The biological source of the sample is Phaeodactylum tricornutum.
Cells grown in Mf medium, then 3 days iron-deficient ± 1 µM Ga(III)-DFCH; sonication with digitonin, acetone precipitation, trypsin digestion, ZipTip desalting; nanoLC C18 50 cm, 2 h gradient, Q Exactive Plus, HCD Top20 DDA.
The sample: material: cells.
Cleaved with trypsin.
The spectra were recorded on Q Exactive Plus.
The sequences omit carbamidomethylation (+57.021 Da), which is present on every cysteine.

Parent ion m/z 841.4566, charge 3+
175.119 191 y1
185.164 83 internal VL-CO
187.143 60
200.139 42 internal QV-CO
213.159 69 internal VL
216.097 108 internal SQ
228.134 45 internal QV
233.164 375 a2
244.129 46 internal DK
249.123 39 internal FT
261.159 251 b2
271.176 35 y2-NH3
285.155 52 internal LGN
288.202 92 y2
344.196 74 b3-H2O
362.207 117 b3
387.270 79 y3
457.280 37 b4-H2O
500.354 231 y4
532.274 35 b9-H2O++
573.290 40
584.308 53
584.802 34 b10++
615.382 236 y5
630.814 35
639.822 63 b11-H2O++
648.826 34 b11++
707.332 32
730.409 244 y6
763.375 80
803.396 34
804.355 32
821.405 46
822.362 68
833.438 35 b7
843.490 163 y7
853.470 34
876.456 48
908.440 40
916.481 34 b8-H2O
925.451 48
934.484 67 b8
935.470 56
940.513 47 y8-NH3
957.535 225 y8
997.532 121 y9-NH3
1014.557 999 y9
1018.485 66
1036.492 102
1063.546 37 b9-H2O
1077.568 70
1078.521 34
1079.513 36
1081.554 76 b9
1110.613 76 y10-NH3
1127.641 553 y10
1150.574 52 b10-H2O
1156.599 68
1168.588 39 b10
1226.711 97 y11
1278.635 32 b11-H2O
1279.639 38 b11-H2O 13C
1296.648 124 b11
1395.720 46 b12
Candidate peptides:
  LFTIDKDTFSQVLGNLDDLVLR: 0.99
Modifications: none
Precursor mass error: +2.0 ppm
Matched intensity: 84%
Cleavages seen: 17 of 21
Precursor neutral mass: 2521.348 Da
Order not shown by the fragments: L1-F2, I4-D7